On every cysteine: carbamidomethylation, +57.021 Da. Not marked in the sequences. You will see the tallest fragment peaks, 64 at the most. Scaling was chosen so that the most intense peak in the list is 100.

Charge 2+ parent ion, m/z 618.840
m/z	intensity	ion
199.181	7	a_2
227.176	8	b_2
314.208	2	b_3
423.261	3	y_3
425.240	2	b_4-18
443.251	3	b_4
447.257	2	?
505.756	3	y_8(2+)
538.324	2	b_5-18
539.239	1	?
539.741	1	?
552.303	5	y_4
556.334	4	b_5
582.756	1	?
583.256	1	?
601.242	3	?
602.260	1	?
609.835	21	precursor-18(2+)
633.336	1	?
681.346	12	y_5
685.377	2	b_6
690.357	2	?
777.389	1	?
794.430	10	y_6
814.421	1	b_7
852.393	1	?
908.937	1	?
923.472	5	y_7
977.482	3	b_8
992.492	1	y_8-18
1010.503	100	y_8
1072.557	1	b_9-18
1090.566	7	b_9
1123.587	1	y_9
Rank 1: LISELEEYIK
Match confidence: confident, 99%
Could also be: nothing close
PTMs: none; Formula: C57H93N11O19; Monoisotopic mass: 1235.6649 Da; Intensity explained: 92%; Source protein: HTH-type transcriptional regulator SarR (sarR, Q7A2M3); Order not shown by the fragments: none

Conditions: The sample originates from Staphylococcus aureus. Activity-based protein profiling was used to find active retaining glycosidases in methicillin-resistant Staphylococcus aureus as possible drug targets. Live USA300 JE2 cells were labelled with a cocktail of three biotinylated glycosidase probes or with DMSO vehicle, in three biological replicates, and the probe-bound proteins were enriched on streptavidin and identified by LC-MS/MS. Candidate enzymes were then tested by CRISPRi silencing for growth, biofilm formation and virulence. Recorded for this sample: strain: USA300 JE2; material: cells; medium: tryptic soy agar with 100 mM MgCl2; time: 24 h growth; extract: streptavidin enrichment of probe-labelled proteins. The peptides come from proteins digested with trypsin. The spectra come from LTQ Orbitrap, and fragmentation was by CID.